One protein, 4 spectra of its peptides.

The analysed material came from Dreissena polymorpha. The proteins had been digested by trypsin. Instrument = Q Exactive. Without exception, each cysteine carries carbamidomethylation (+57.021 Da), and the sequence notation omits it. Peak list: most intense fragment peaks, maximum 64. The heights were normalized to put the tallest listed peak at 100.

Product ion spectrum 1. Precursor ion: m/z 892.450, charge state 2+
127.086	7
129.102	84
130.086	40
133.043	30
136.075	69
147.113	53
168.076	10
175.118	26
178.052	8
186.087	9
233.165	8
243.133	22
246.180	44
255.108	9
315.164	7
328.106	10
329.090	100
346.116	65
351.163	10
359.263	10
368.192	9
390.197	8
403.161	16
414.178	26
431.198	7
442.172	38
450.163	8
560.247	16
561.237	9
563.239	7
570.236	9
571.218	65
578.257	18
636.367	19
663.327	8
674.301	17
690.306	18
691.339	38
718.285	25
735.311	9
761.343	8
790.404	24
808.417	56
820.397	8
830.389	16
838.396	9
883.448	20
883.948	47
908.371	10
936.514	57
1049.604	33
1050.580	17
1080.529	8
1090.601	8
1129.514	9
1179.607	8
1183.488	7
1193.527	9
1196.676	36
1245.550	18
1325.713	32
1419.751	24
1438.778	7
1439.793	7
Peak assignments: 129.102 is y1-H2O | 130.086 is y1-NH3 | 133.043 is Imm-C(cam) | 136.075 is Imm-Y | 147.113 is y1 | 168.076 is b2-H2O | 186.087 is b2 | 243.133 is internal-IE | 246.180 is y2 | 328.106 is b3-H2O | 329.090 is b3-NH3 | 346.116 is b3 | 359.263 is y3 | 403.161 is internal-CIE | 442.172 is b4-NH3 | 450.163 is internal-GDNY | 570.236 is b5-H2O | 571.218 is b5-NH3 | 636.367 is y5 | 718.285 is b6-NH3 | 735.311 is b6 | 761.343 is b13-NH3++ | 790.404 is y7-H2O | 808.417 is y7 | 830.389 is b7-H2O | 883.448 is prec-H2O++ | 883.948 is prec-NH3++ | 936.514 is y8 | 1049.604 is y9 | 1196.676 is y10 | 1245.550 is b11-NH3 | 1325.713 is y11 | 1438.778 is y12 | 1439.793 is y12 13C
Possible sequences:
  QGCIEFIKGDNYLVK (90%)

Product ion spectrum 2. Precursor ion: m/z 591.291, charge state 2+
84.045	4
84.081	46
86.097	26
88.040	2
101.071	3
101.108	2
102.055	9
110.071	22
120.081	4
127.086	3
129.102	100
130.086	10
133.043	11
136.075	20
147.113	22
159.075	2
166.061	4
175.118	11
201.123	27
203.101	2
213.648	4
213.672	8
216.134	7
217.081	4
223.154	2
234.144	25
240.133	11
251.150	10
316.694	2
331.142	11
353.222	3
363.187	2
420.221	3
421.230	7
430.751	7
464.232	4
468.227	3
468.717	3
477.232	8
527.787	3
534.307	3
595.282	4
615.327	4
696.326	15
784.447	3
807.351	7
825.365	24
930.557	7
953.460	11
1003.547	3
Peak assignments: 84.045 is Imm-E-H2O | 84.081 is Imm-K-NH3 | 86.097 is Imm-L/I | 88.040 is a1 | 101.108 is Imm-K | 102.055 is Imm-E | 129.102 is y1-H2O | 130.086 is y1-NH3 | 147.113 is y1 | 201.123 is a2 | 216.134 is y2-H2O | 234.144 is y2 | 363.187 is y3 | 464.232 is y4 | 468.227 is y8-H2O++ | 468.717 is y8-NH3++ | 477.232 is y8++ | 696.326 is y6 | 807.351 is y7-H2O | 825.365 is y7 | 953.460 is y8
Possible sequences:
  DLKETMTESK (99%)

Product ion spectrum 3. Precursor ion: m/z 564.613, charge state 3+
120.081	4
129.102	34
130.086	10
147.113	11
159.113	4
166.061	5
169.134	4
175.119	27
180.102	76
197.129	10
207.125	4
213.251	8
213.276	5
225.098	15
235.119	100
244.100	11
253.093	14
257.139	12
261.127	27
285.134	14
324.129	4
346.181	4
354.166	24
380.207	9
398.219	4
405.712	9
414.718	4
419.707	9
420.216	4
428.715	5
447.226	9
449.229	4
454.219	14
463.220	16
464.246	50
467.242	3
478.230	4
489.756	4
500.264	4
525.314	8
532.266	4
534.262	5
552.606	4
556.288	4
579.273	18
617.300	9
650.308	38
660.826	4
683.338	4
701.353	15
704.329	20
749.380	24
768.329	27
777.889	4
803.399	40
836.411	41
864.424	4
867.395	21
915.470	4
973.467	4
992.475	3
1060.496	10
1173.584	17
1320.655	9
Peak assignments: 120.081 is Imm-F | 175.119 is y1 | 207.125 is a2 | 225.098 is internal-SH | 235.119 is b2 | 257.139 is internal-HF-CO | 285.134 is internal-HF | 354.166 is b3-H2O | 398.219 is internal-HFI | 419.707 is b7-H2O++ | 428.715 is b7++ | 463.220 is b8-H2O++ | 464.246 is y4 | 478.230 is y9-H2O++ | 579.273 is y5 | 650.308 is y6 | 660.826 is y12++ | 701.353 is b6-H2O | 749.380 is y7 | 777.889 is y14++ | 836.411 is y8 | 973.467 is y9 | 1060.496 is y10 | 1173.584 is y11 | 1320.655 is y12
Possible sequences:
  HPHFISHSVADTSTR (99%)
Probable co-eluting peptide: LM[Oxidation]VSM[Oxidation]STGNR, charge 2, m/z 564.26; its peaks: 261.127 is b2 | 346.181 is y3 | 447.226 is b4 | 534.262 is y5 | 768.329 is y7 | 867.395 is y8

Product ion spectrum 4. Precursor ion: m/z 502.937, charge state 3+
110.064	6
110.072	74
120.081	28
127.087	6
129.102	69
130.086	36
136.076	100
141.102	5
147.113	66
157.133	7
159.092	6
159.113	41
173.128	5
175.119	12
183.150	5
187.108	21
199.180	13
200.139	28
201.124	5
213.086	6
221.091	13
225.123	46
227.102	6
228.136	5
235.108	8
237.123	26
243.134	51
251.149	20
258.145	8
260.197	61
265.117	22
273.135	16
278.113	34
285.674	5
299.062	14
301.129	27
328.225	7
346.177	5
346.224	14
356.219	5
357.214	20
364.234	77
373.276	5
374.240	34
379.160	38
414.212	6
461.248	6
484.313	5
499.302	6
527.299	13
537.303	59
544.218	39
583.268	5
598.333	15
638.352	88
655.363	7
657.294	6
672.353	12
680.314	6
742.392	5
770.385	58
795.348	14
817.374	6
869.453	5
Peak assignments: 110.072 is Imm-H | 129.102 is y1-H2O | 130.086 is y1-NH3 | 136.076 is Imm-Y | 147.113 is y1 | 173.128 is internal-VT-CO | 199.180 is a2 | 200.139 is internal-NI-CO | 201.124 is internal-VT | 228.136 is internal-NI | 235.108 is internal-YA | 237.123 is internal-TY-CO | 251.149 is internal-LH | 260.197 is y2 | 265.117 is internal-TY | 273.135 is internal-HY-CO | 278.113 is internal-YN | 301.129 is internal-HY | 346.224 is b3-H2O | 357.214 is y3-NH3 | 364.234 is b3 | 374.240 is y3 | 379.160 is internal-TYN | 414.212 is internal-LHY | 499.302 is a4 | 527.299 is b4 | 537.303 is y4 | 598.333 is b5 | 638.352 is y5 | 655.363 is b6 | 742.392 is a7 | 770.385 is b7 | 869.453 is b8
Possible sequences:
  LLHYAGDVTYNIK (99%)

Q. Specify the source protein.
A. Uncharacterized protein (DPMN_013757, A0A9D4S3Y4).

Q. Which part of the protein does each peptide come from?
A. HPHFISHSVADTSTR (151-165), LLHYAGDVTYNIK (175-187), DLKETMTESK (200-209), QGCIEFIKGDNYLVK (676-690).

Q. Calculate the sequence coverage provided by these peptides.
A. Out of 706 residues, 53; that is 8%.